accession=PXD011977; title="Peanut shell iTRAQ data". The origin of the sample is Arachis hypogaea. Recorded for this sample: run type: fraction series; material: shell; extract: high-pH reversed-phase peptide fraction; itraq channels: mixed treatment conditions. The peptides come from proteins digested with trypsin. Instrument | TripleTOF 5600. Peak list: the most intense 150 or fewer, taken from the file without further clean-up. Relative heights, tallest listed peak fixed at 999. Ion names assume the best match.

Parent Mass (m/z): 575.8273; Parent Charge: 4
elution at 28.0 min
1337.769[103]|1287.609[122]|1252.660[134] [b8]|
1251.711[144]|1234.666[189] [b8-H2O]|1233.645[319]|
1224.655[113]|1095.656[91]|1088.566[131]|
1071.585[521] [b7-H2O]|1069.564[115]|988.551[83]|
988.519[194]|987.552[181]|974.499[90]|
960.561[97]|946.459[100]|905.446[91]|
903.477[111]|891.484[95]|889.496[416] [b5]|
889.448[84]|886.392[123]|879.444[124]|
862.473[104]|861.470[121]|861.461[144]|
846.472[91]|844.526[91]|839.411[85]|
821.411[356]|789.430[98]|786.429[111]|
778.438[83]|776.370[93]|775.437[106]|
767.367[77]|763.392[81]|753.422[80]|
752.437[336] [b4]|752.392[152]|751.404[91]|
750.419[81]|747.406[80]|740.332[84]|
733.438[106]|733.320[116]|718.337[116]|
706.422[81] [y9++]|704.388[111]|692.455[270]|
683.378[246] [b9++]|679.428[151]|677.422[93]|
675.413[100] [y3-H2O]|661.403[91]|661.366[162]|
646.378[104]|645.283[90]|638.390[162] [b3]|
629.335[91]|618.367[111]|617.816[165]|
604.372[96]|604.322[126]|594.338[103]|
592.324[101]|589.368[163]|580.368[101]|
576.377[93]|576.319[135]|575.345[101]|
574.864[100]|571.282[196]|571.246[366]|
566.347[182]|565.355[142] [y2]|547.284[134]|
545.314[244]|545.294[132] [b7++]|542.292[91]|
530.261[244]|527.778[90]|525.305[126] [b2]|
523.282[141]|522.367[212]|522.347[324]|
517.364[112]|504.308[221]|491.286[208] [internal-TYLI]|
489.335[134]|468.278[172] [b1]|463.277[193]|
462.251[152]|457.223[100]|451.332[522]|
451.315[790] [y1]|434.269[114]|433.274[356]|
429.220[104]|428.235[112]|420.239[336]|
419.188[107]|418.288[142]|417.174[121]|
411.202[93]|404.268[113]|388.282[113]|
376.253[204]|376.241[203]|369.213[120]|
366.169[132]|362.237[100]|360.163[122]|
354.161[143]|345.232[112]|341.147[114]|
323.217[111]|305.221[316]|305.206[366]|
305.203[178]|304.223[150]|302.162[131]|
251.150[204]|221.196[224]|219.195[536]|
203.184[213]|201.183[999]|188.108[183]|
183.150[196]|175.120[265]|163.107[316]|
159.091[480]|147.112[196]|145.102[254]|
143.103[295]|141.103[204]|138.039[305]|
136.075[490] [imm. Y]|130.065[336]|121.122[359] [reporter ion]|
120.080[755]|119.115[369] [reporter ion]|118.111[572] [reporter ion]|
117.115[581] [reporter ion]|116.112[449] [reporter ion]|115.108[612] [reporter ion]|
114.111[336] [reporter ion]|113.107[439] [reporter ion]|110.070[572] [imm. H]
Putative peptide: [iTRAQ8plex]-YGLNHVTYLIEQNK[iTRAQ8plex] (secure, 99%)
Modifications: an iTRAQ 8-plex tag on the N-terminus and an iTRAQ 8-plex tag on K14; Formula: C91[13C]14H166N26[15N]2O29; Calculated monoisotopic mass: 2299.2786 Da; Error: +0.7 ppm; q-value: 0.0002; Precursor neutral mass: 2299.280 Da